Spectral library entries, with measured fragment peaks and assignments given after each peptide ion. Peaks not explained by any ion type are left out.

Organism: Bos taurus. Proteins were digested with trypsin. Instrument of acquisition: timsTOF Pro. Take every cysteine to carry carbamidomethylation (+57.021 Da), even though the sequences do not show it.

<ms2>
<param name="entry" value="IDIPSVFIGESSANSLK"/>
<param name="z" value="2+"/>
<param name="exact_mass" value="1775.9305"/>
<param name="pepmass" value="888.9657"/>
<peaks>
  <peak mz="229.122" intensity="6" ion="b2"/>
  <peak mz="284.157" intensity="5" ion="internal PSV"/>
  <peak mz="413.201" intensity="4" ion="internal DIPS"/>
  <peak mz="431.228" intensity="13" ion="internal PSVF"/>
  <peak mz="443.260" intensity="3" ion="y4-H2O"/>
  <peak mz="461.266" intensity="3" ion="y4"/>
  <peak mz="494.258" intensity="4" ion="y10-H2O++"/>
  <peak mz="526.284" intensity="4" ion="b5"/>
  <peak mz="532.316" intensity="5" ion="y5"/>
  <peak mz="544.312" intensity="6" ion="internal PSVFI"/>
  <peak mz="597.362" intensity="3" ion="a6"/>
  <peak mz="607.343" intensity="5" ion="b6-H2O"/>
  <peak mz="625.353" intensity="9" ion="b6"/>
  <peak mz="706.370" intensity="7" ion="y7"/>
  <peak mz="772.418" intensity="19" ion="b7"/>
  <peak mz="835.407" intensity="15" ion="y8"/>
  <peak mz="879.961" intensity="2" ion="precursor-H2O++"/>
  <peak mz="885.507" intensity="7" ion="b8"/>
  <peak mz="892.435" intensity="34" ion="y9"/>
  <peak mz="1005.522" intensity="11" ion="y10"/>
  <peak mz="1152.585" intensity="21" ion="y11"/>
  <peak mz="1251.663" intensity="4" ion="y12"/>
  <peak mz="1338.704" intensity="3" ion="y13"/>
  <peak mz="1435.736" intensity="100" ion="y14"/>
  <peak mz="1548.809" intensity="8" ion="y15"/>
</peaks>
</ms2>
ID confidence: confident

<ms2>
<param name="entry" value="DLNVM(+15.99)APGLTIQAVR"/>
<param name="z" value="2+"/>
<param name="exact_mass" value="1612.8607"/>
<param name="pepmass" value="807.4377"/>
<peaks>
  <peak mz="343.160" intensity="23" ion="b3"/>
  <peak mz="345.219" intensity="4" ion="y3"/>
  <peak mz="442.229" intensity="9" ion="b4"/>
  <peak mz="473.280" intensity="5" ion="y4"/>
  <peak mz="572.235" intensity="6" ion="b5-NH3"/>
  <peak mz="589.267" intensity="19" ion="b5"/>
  <peak mz="643.269" intensity="9" ion="b6-NH3"/>
  <peak mz="660.298" intensity="6" ion="b6"/>
  <peak mz="670.394" intensity="6" ion="y6-NH3"/>
  <peak mz="687.408" intensity="11" ion="y6"/>
  <peak mz="775.438" intensity="6" ion="precursor-CH4SO++"/>
  <peak mz="800.507" intensity="4" ion="y7"/>
  <peak mz="857.512" intensity="5" ion="y8"/>
  <peak mz="954.568" intensity="100" ion="y9"/>
  <peak mz="1025.601" intensity="36" ion="y10"/>
  <peak mz="1108.637" intensity="16" ion="y11-CH4SO"/>
  <peak mz="1172.643" intensity="28" ion="y11"/>
  <peak mz="1271.695" intensity="4" ion="y12"/>
</peaks>
</ms2>
ID confidence: confident

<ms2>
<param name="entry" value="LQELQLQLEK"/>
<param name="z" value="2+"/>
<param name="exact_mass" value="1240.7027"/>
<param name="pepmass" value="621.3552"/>
<peaks>
  <peak mz="242.148" intensity="14" ion="b2"/>
  <peak mz="353.180" intensity="20" ion="b3-H2O"/>
  <peak mz="370.205" intensity="10" ion="internal QLQ"/>
  <peak mz="371.193" intensity="16" ion="b3"/>
  <peak mz="389.235" intensity="13" ion="y3"/>
  <peak mz="466.258" intensity="5" ion="b4-H2O"/>
  <peak mz="484.272" intensity="7" ion="b4"/>
  <peak mz="499.251" intensity="12" ion="internal QELQ"/>
  <peak mz="500.264" intensity="12" ion="y4-NH3"/>
  <peak mz="517.298" intensity="7" ion="y4"/>
  <peak mz="555.806" intensity="10" ion="y9-H2O++"/>
  <peak mz="564.817" intensity="9" ion="y9++"/>
  <peak mz="594.326" intensity="10" ion="b5-H2O"/>
  <peak mz="595.306" intensity="29" ion="b5-NH3"/>
  <peak mz="613.358" intensity="13" ion="y5-NH3"/>
  <peak mz="630.375" intensity="29" ion="y5"/>
  <peak mz="725.415" intensity="6" ion="b6"/>
  <peak mz="740.426" intensity="19" ion="y6-H2O"/>
  <peak mz="758.439" intensity="18" ion="y6"/>
  <peak mz="836.453" intensity="6" ion="b7-NH3"/>
  <peak mz="871.521" intensity="30" ion="y7"/>
  <peak mz="1000.562" intensity="100" ion="y8"/>
</peaks>
</ms2>
ID confidence: confident

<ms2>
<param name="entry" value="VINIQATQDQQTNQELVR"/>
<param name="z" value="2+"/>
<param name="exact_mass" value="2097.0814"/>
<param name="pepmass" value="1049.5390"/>
<peaks>
  <peak mz="274.189" intensity="3" ion="y2"/>
  <peak mz="327.199" intensity="4" ion="b3"/>
  <peak mz="412.288" intensity="5" ion="a4"/>
  <peak mz="440.279" intensity="6" ion="b4"/>
  <peak mz="469.270" intensity="4" ion="internal INIQ"/>
  <peak mz="516.311" intensity="3" ion="y4"/>
  <peak mz="568.335" intensity="15" ion="b5"/>
  <peak mz="639.378" intensity="18" ion="b6"/>
  <peak mz="722.427" intensity="1" ion="b7-H2O"/>
  <peak mz="723.406" intensity="7" ion="b7-NH3"/>
  <peak mz="740.425" intensity="11" ion="b7"/>
  <peak mz="758.404" intensity="21" ion="y6"/>
  <peak mz="829.898" intensity="3" ion="y14++"/>
  <peak mz="851.471" intensity="2" ion="b8-NH3"/>
  <peak mz="859.472" intensity="13" ion="y7"/>
  <peak mz="943.457" intensity="4" ion="y16++"/>
  <peak mz="943.964" intensity="9" ion="y16++ iso1"/>
  <peak mz="983.518" intensity="3" ion="b9"/>
  <peak mz="987.511" intensity="10" ion="y8"/>
  <peak mz="1115.580" intensity="4" ion="y9"/>
  <peak mz="1221.601" intensity="3" ion="b11-H2O"/>
  <peak mz="1230.591" intensity="14" ion="y10"/>
  <peak mz="1239.609" intensity="3" ion="b11"/>
  <peak mz="1323.658" intensity="1" ion="b12-NH3"/>
  <peak mz="1459.710" intensity="2" ion="y12"/>
  <peak mz="2098.072" intensity="100" ion="precursor"/>
</peaks>
</ms2>
ID confidence: confident

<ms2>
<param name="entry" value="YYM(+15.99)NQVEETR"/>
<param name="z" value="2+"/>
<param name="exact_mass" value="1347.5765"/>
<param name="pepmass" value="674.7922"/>
<peaks>
  <peak mz="258.156" intensity="6" ion="y2-H2O"/>
  <peak mz="276.165" intensity="6" ion="y2"/>
  <peak mz="299.140" intensity="28" ion="a2"/>
  <peak mz="388.176" intensity="5" ion="y3-NH3"/>
  <peak mz="405.209" intensity="41" ion="y3"/>
  <peak mz="474.171" intensity="14" ion="b3"/>
  <peak mz="503.210" intensity="15" ion="y8-NH3++"/>
  <peak mz="516.234" intensity="4" ion="y4-H2O"/>
  <peak mz="534.249" intensity="52" ion="y4"/>
  <peak mz="584.747" intensity="16" ion="y9-NH3++"/>
  <peak mz="588.204" intensity="14" ion="b4"/>
  <peak mz="593.265" intensity="10" ion="y9++"/>
  <peak mz="615.312" intensity="3" ion="y5-H2O"/>
  <peak mz="633.317" intensity="79" ion="y5"/>
  <peak mz="652.271" intensity="8" ion="b5-CH4SO"/>
  <peak mz="665.799" intensity="6" ion="precursor-H2O++"/>
  <peak mz="666.274" intensity="6" ion="precursor-NH3++"/>
  <peak mz="743.356" intensity="23" ion="y6-H2O"/>
  <peak mz="761.381" intensity="24" ion="y6"/>
  <peak mz="798.319" intensity="4" ion="b6-NH3"/>
  <peak mz="858.390" intensity="14" ion="y7-NH3"/>
  <peak mz="875.414" intensity="100" ion="y7"/>
  <peak mz="944.366" intensity="8" ion="b7"/>
  <peak mz="958.457" intensity="54" ion="y8-CH4SO"/>
  <peak mz="1022.442" intensity="22" ion="y8"/>
  <peak mz="1023.452" intensity="28" ion="y8 iso1"/>
  <peak mz="1121.517" intensity="14" ion="y9-CH4SO"/>
  <peak mz="1185.504" intensity="4" ion="y9"/>
</peaks>
</ms2>
ID confidence: confident